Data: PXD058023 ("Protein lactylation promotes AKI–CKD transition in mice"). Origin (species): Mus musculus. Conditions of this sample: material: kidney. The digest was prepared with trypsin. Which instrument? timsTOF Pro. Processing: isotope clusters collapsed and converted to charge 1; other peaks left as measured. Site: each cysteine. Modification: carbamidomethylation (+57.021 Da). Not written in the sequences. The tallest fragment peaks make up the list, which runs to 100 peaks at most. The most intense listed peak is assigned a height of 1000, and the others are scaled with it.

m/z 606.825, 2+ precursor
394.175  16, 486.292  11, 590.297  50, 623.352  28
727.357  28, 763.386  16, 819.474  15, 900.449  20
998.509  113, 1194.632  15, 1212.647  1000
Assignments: [(394.175, "y3"), (486.292, "b4"), (590.297, "y5"), (623.352, "b5"), (727.357, "y6"), (819.474, "b7"), (998.509, "y8"), (1212.647, "precursor")]
Rank 1: TLGK[hydroxyisobutyryl]HPVSCK, 35%
Neutral mass: 1211.635 Da